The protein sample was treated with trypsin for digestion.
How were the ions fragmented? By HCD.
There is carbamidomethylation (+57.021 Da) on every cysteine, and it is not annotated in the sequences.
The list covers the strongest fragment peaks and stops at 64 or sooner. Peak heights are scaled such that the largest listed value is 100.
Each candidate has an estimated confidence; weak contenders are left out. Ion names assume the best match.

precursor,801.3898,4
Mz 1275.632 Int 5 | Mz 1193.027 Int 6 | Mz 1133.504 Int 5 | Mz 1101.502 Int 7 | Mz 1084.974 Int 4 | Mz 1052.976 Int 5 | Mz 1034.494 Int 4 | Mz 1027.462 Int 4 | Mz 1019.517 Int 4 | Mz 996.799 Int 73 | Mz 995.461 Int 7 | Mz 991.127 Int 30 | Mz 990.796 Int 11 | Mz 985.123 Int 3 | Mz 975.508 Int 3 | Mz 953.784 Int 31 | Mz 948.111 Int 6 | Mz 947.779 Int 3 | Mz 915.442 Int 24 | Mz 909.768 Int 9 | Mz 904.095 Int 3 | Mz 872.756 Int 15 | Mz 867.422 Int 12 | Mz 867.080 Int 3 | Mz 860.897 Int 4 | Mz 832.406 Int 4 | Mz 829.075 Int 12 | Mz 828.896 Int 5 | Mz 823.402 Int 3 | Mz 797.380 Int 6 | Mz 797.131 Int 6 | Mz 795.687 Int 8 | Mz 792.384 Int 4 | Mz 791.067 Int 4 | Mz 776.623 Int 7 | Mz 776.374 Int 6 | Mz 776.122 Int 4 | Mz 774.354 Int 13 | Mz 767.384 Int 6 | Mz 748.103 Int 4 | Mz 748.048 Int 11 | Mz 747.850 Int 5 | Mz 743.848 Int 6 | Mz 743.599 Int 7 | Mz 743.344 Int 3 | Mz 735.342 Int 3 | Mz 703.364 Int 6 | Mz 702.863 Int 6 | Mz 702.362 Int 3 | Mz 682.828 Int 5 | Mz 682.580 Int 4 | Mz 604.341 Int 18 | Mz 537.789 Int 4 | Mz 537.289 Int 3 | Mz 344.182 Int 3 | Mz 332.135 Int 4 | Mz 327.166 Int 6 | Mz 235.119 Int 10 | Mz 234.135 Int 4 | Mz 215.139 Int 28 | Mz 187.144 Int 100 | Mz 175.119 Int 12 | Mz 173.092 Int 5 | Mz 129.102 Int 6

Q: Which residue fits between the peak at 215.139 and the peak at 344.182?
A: With a residue mass of 129.043, glutamate (E) matches the gap of 129.043.

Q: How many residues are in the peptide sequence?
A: It contains 27 residues.

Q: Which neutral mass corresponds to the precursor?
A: The value is 3201.530 Da, the product of (m/z − 1.00728) and 4.

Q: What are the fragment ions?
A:
175.12,y1
187.14,a2
215.14,b2
344.18,b3
604.34,y5
702.36,y18 3+
702.86,y12 2+
703.36,y12 2+ M+1
735.34,b12 2+
747.85,y25 4+
748.05,y19 3+
748.10,y25 4+ M+1
767.38,y13 2+
776.12,y26 4+
776.37,y26 4+ M+1
776.62,y26 4+ M+2
791.07,y20 3+
797.13,p-NH3 4+
797.38,p-NH3 4+ M+1
829.08,y21 3+
867.42,y15 2+
872.76,y22 3+
915.44,y23 3+
953.78,y24 3+
996.80,y25 3+
1019.52,y9
1034.49,y26 3+

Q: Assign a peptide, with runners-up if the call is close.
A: TLEDQMNEHRSKAEETQRSVNDLTSQR
Estimated probability: 0.99